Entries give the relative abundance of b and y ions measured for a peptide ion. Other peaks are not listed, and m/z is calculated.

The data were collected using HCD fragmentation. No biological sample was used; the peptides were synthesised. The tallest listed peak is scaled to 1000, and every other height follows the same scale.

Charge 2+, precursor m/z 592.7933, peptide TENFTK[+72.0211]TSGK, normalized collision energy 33
• mz = 147.113; intensity = 1000; annotation = y1
• mz = 204.134; intensity = 54; annotation = y2
• mz = 231.098; intensity = 280; annotation = b2
• mz = 291.166; intensity = 115; annotation = y3
• mz = 345.140; intensity = 64; annotation = b3
• mz = 392.214; intensity = 206; annotation = y4
• mz = 693.378; intensity = 213; annotation = y6
• mz = 840.446; intensity = 78; annotation = y7
• mz = 954.489; intensity = 115; annotation = y8

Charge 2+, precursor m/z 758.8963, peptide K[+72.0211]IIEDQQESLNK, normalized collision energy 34
• mz = 147.113; intensity = 68; annotation = y1
• mz = 261.156; intensity = 166; annotation = y2
• mz = 314.207; intensity = 604; annotation = b2
• mz = 374.240; intensity = 82; annotation = y3
• mz = 427.292; intensity = 146; annotation = b3
• mz = 461.272; intensity = 281; annotation = y4
• mz = 556.334; intensity = 34; annotation = b4
• mz = 590.314; intensity = 146; annotation = y5
• mz = 671.361; intensity = 22; annotation = b5
• mz = 718.373; intensity = 84; annotation = y6
• mz = 799.420; intensity = 20; annotation = b6
• mz = 846.432; intensity = 146; annotation = y7
• mz = 961.458; intensity = 288; annotation = y8
• mz = 1056.521; intensity = 10; annotation = b8
• mz = 1090.501; intensity = 484; annotation = y9
• mz = 1203.585; intensity = 1000; annotation = y10
• mz = 1316.669; intensity = 116; annotation = y11

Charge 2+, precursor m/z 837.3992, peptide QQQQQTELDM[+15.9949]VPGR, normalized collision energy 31
• mz = 175.119; intensity = 255; annotation = y1
• mz = 232.140; intensity = 77; annotation = y2
• mz = 257.124; intensity = 397; annotation = b2
• mz = 329.193; intensity = 1000; annotation = y3
• mz = 385.183; intensity = 278; annotation = b3
• mz = 402.208; intensity = 74; annotation = y7++
• mz = 428.262; intensity = 113; annotation = y4
• mz = 513.242; intensity = 66; annotation = b4
• mz = 575.297; intensity = 203; annotation = y5
• mz = 581.282; intensity = 7; annotation = y10++
• mz = 641.300; intensity = 4; annotation = b5
• mz = 690.324; intensity = 198; annotation = y6
• mz = 803.408; intensity = 186; annotation = y7
• mz = 932.451; intensity = 67; annotation = y8
• mz = 1033.498; intensity = 168; annotation = y9
• mz = 1099.501; intensity = 8; annotation = b9
• mz = 1161.557; intensity = 120; annotation = y10
• mz = 1289.615; intensity = 35; annotation = y11
• mz = 1345.605; intensity = 16; annotation = b11

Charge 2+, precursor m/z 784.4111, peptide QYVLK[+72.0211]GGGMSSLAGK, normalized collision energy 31
• mz = 147.113; intensity = 185; annotation = y1
• mz = 204.134; intensity = 234; annotation = y2
• mz = 275.171; intensity = 238; annotation = y3
• mz = 292.129; intensity = 414; annotation = b2
• mz = 347.184; intensity = 17; annotation = y7++
• mz = 388.255; intensity = 103; annotation = y4
• mz = 391.198; intensity = 468; annotation = b3
• mz = 438.235; intensity = 33; annotation = b8++
• mz = 475.287; intensity = 90; annotation = y5
• mz = 504.282; intensity = 74; annotation = b4
• mz = 532.774; intensity = 79; annotation = y11++
• mz = 547.271; intensity = 32; annotation = b10++
• mz = 562.320; intensity = 168; annotation = y6
• mz = 589.316; intensity = 45; annotation = y12++
• mz = 647.329; intensity = 14; annotation = b12++
• mz = 682.848; intensity = 5; annotation = b13++
• mz = 704.398; intensity = 68; annotation = b5
• mz = 720.382; intensity = 14; annotation = y14++
• mz = 750.381; intensity = 81; annotation = y8
• mz = 761.419; intensity = 14; annotation = b6
• mz = 807.403; intensity = 189; annotation = y9
• mz = 864.424; intensity = 1000; annotation = y10
• mz = 875.462; intensity = 44; annotation = b8
• mz = 1064.541; intensity = 406; annotation = y11
• mz = 1177.625; intensity = 347; annotation = y12
• mz = 1180.567; intensity = 22; annotation = b11
• mz = 1276.693; intensity = 271; annotation = y13
• mz = 1364.688; intensity = 4; annotation = b13
• mz = 1421.709; intensity = 28; annotation = b14

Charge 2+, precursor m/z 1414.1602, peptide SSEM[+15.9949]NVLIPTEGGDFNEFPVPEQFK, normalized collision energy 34
• mz = 147.113; intensity = 90; annotation = y1
• mz = 422.240; intensity = 108; annotation = y3
• mz = 451.149; intensity = 102; annotation = b4
• mz = 648.335; intensity = 1000; annotation = y5
• mz = 664.261; intensity = 353; annotation = b6
• mz = 777.345; intensity = 275; annotation = b7
• mz = 844.456; intensity = 466; annotation = y7
• mz = 991.525; intensity = 175; annotation = y8
• mz = 1937.892; intensity = 179; annotation = y17

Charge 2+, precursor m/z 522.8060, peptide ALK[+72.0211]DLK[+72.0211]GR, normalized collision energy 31
• mz = 175.119; intensity = 670; annotation = y1
• mz = 185.128; intensity = 274; annotation = b2
• mz = 232.140; intensity = 260; annotation = y2
• mz = 385.245; intensity = 151; annotation = b3
• mz = 430.745; intensity = 554; annotation = y6++
• mz = 432.257; intensity = 330; annotation = y3
• mz = 500.271; intensity = 78; annotation = b4
• mz = 545.341; intensity = 390; annotation = y4
• mz = 613.356; intensity = 8; annotation = b5
• mz = 660.367; intensity = 995; annotation = y5
• mz = 813.472; intensity = 10; annotation = b6
• mz = 860.484; intensity = 1000; annotation = y6
• mz = 973.568; intensity = 22; annotation = y7

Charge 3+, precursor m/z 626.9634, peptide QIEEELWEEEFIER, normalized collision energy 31
• mz = 175.119; intensity = 855; annotation = y1
• mz = 209.126; intensity = 9; annotation = y3++
• mz = 242.150; intensity = 239; annotation = b2
• mz = 304.162; intensity = 734; annotation = y2
• mz = 347.182; intensity = 29; annotation = y5++
• mz = 371.193; intensity = 215; annotation = b3
• mz = 417.246; intensity = 619; annotation = y3
• mz = 476.225; intensity = 76; annotation = y7++
• mz = 564.314; intensity = 721; annotation = y4
• mz = 629.278; intensity = 662; annotation = b5
• mz = 693.357; intensity = 547; annotation = y5
• mz = 742.362; intensity = 312; annotation = b6
• mz = 822.399; intensity = 993; annotation = y6
• mz = 928.441; intensity = 11; annotation = b7
• mz = 951.442; intensity = 1000; annotation = y7
• mz = 1057.484; intensity = 15; annotation = b8
• mz = 1137.521; intensity = 193; annotation = y8

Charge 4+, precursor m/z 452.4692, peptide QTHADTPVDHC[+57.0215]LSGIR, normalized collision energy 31
• mz = 175.119; intensity = 782; annotation = y1
• mz = 216.632; intensity = 8; annotation = y4++
• mz = 230.114; intensity = 139; annotation = b2
• mz = 273.174; intensity = 113; annotation = y5++
• mz = 277.122; intensity = 113; annotation = b5++
• mz = 288.203; intensity = 172; annotation = y2
• mz = 345.224; intensity = 241; annotation = y3
• mz = 385.198; intensity = 461; annotation = y10+++
• mz = 418.880; intensity = 26; annotation = y11+++
• mz = 421.719; intensity = 624; annotation = y7++
• mz = 432.257; intensity = 578; annotation = y4
• mz = 438.210; intensity = 52; annotation = b4
• mz = 479.232; intensity = 484; annotation = y8++
• mz = 480.902; intensity = 29; annotation = y13+++
• mz = 526.588; intensity = 13; annotation = y14+++
• mz = 528.766; intensity = 430; annotation = y9++
• mz = 553.237; intensity = 123; annotation = b5
• mz = 560.270; intensity = 12; annotation = y15+++
• mz = 577.293; intensity = 1000; annotation = y10++
• mz = 627.817; intensity = 22; annotation = y11++
• mz = 631.765; intensity = 14; annotation = b11++
• mz = 654.284; intensity = 34; annotation = b6
• mz = 685.330; intensity = 142; annotation = y12++
• mz = 705.371; intensity = 463; annotation = y6
• mz = 751.337; intensity = 21; annotation = b7
• mz = 816.875; intensity = 28; annotation = b15++
• mz = 842.430; intensity = 102; annotation = y7
• mz = 850.405; intensity = 7; annotation = b8
• mz = 957.457; intensity = 99; annotation = y8
• mz = 1056.526; intensity = 32; annotation = y9
• mz = 1153.578; intensity = 35; annotation = y10

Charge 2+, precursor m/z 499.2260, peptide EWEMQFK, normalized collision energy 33
• mz = 147.113; intensity = 433; annotation = y1
• mz = 294.181; intensity = 960; annotation = y2
• mz = 316.129; intensity = 71; annotation = b2
• mz = 422.240; intensity = 285; annotation = y3
• mz = 445.172; intensity = 29; annotation = b3
• mz = 553.280; intensity = 845; annotation = y4
• mz = 682.323; intensity = 1000; annotation = y5
• mz = 868.402; intensity = 74; annotation = y6